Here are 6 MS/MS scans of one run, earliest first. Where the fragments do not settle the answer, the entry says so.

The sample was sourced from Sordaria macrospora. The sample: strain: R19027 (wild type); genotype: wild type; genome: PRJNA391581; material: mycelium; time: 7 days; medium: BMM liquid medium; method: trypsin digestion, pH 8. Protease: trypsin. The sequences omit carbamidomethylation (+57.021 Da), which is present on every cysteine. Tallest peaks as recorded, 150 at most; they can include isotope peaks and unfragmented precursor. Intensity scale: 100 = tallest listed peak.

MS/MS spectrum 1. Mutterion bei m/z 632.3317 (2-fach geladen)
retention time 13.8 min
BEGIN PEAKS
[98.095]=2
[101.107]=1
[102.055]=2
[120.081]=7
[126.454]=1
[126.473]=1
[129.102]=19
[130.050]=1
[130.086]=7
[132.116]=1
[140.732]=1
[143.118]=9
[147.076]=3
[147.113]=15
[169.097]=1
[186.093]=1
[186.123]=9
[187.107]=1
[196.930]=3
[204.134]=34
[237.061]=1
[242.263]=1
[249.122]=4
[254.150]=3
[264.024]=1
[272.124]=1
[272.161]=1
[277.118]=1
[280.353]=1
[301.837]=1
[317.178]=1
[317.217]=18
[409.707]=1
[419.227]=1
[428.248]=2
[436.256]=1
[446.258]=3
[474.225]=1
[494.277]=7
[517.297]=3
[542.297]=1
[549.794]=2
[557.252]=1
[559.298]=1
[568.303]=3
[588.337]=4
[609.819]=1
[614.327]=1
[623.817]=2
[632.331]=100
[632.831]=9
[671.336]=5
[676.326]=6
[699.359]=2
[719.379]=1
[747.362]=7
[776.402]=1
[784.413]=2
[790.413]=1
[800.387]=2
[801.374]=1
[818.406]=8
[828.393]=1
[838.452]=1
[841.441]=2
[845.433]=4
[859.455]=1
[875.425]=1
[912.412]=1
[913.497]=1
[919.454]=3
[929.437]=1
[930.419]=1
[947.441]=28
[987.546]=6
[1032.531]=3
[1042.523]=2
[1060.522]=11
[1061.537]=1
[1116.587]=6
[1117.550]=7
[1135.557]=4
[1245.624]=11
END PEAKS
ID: WFREGAAGLEK
Confidence: 0.30
Fragment assignments: 101.107 -> imm K, 102.055 -> imm E, 120.081 -> imm F, 129.102 -> y1-H2O, 130.086 -> y1-NH3, 147.113 -> y1, 409.707 -> b7^2, 428.248 -> y4-H2O, 446.258 -> y4, 517.297 -> y5, 588.337 -> y6, 623.817 -> p-NH3^2, 632.331 -> p^2, 632.831 -> p^2+i, 676.326 -> b5, 747.362 -> b6, 800.387 -> b7-H2O, 801.374 -> b7-NH3, 818.406 -> b7, 875.425 -> b8, 913.497 -> y9-NH3, 1060.522 -> y10-NH3, 1117.550 -> b10

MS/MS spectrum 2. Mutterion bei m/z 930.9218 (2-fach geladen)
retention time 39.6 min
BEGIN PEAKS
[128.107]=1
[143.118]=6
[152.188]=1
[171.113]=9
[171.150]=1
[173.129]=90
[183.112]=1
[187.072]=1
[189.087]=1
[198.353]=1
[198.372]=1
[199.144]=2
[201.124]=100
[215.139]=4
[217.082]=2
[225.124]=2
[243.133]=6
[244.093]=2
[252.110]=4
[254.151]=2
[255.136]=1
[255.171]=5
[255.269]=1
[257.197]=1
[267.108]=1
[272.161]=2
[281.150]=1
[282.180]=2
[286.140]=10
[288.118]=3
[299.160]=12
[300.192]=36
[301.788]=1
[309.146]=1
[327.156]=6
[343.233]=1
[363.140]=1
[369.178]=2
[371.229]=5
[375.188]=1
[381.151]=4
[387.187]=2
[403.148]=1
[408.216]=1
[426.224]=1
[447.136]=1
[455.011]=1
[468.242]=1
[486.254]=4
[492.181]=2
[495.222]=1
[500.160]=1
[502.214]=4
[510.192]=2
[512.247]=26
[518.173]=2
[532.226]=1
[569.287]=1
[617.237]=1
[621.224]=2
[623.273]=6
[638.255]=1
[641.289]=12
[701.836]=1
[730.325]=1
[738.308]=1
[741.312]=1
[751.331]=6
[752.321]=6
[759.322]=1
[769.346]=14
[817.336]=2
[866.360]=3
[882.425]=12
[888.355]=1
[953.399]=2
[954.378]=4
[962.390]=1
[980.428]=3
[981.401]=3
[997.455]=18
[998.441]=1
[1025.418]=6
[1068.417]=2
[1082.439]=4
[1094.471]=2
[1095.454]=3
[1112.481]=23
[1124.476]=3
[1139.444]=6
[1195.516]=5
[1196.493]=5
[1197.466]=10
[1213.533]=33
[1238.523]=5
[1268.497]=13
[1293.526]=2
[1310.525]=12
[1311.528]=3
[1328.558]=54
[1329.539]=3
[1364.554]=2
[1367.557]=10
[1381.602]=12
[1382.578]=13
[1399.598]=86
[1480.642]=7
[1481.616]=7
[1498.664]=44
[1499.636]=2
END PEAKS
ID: no confident match

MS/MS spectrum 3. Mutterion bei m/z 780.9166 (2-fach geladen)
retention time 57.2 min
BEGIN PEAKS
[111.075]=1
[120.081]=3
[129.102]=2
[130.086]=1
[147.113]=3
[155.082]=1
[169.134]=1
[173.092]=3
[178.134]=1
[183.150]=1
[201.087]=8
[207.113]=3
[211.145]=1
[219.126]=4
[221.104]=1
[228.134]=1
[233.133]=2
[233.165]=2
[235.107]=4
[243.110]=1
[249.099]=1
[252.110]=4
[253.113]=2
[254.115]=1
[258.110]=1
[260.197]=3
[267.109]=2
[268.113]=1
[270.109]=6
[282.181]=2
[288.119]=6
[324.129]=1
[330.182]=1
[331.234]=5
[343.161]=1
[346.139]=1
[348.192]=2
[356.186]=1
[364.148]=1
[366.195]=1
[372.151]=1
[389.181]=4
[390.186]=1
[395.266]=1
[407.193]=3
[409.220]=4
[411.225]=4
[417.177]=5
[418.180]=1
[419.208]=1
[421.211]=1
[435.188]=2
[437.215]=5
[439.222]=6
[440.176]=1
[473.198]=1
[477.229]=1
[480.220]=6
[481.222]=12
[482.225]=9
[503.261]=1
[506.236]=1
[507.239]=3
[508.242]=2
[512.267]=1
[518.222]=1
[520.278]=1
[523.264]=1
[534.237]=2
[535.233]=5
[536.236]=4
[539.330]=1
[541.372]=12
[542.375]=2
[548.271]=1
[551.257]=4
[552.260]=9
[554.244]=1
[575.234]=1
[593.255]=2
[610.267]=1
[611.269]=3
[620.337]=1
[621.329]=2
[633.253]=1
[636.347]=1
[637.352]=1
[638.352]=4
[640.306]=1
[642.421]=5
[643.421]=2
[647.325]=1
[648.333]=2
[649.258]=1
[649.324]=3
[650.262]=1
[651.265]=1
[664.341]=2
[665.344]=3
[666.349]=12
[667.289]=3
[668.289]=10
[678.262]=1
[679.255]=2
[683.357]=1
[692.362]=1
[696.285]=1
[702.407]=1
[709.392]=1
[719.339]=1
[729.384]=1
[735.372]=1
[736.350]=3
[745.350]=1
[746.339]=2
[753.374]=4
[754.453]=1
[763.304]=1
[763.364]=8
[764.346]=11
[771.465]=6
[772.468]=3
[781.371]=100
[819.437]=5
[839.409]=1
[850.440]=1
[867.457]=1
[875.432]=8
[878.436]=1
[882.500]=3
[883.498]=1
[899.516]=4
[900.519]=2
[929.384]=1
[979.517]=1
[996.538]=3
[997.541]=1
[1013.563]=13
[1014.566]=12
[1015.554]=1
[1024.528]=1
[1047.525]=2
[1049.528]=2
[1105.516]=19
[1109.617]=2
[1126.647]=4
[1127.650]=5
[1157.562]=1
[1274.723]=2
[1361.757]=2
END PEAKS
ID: unknown

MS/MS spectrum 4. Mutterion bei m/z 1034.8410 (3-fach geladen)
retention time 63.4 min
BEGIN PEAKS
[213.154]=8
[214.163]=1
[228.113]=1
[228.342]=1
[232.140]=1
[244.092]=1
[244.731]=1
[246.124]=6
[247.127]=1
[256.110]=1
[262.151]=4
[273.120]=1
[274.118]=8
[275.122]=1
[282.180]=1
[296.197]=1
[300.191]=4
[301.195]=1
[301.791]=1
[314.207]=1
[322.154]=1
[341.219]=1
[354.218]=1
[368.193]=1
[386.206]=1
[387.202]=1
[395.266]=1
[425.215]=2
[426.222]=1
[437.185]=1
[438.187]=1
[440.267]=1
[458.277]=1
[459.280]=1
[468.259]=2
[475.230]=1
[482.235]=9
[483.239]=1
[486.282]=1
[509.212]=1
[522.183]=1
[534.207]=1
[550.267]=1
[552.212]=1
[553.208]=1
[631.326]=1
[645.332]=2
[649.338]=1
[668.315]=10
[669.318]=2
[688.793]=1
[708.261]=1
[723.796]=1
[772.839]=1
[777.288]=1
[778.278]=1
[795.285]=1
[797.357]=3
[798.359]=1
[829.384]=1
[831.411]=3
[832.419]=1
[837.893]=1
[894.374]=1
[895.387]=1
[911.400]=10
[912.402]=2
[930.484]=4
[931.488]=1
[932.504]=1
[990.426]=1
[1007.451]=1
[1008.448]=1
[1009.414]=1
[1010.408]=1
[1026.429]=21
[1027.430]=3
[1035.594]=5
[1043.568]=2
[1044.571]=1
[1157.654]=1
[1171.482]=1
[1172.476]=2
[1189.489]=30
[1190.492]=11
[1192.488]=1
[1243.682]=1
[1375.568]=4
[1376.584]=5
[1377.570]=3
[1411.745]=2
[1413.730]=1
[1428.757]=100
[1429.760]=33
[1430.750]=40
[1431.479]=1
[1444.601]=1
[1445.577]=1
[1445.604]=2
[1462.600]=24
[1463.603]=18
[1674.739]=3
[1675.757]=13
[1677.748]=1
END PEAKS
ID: unassigned

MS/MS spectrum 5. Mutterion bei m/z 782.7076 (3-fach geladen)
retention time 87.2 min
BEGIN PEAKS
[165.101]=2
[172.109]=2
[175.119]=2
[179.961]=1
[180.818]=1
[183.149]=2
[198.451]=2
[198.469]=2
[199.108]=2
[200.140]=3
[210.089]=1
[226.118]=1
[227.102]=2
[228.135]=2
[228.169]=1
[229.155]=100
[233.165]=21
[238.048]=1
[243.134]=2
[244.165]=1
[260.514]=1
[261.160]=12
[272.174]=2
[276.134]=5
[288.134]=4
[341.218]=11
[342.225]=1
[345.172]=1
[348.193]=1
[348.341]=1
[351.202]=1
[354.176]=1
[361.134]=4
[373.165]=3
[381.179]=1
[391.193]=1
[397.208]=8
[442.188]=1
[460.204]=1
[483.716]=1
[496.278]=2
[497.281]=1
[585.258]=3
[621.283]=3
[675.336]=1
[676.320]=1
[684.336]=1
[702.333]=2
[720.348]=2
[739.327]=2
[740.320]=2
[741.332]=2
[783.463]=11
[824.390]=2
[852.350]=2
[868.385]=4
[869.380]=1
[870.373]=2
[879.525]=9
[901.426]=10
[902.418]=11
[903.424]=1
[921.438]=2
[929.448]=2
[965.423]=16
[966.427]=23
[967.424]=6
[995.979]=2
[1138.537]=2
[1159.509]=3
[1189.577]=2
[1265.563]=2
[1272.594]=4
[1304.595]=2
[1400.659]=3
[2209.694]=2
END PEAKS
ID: unidentified

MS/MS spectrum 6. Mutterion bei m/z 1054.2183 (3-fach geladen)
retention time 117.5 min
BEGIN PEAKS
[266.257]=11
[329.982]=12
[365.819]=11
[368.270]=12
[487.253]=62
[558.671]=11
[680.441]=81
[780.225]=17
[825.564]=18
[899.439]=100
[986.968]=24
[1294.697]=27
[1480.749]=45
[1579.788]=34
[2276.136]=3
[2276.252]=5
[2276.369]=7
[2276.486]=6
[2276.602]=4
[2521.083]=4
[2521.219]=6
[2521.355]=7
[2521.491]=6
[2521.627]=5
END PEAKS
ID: unknown